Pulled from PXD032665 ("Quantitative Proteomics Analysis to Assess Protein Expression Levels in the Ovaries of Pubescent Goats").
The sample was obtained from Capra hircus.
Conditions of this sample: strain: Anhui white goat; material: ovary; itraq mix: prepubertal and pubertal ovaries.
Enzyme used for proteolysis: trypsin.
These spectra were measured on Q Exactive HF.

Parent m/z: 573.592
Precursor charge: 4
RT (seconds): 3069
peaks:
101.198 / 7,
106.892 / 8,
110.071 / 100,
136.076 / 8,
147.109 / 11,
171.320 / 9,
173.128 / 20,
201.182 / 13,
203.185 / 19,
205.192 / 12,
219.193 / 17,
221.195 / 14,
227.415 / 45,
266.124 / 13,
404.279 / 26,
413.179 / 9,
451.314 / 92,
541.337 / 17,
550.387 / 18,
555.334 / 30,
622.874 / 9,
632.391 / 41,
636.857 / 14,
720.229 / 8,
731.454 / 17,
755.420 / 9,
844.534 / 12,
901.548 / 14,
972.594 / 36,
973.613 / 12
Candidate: [+304.2054]-VIDVIGAHYPGTLTVK[+304.2054] - secure
Mods: an iTRAQ 8-plex tag on the N-terminus and an iTRAQ 8-plex tag on K16
Chemical formula: C92[13C]14H175N25[15N]2O28
Calculated mass: 2290.3510 Da
Intensity explained: 65%
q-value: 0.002
Order taken from the database: I2-D3, P10-T14
Ions assigned:
- 110.071: imm H
- 136.076: imm Y
- 266.124: int GAH
- 404.279: b1
- 451.314: y1
- 550.387: y2
- 555.334: b8^2
- 632.391: b3
- 636.857: b9^2
- 731.454: b4
- 755.420: b12-H2O^2
- 844.534: b5
- 901.548: b6
- 972.594: b7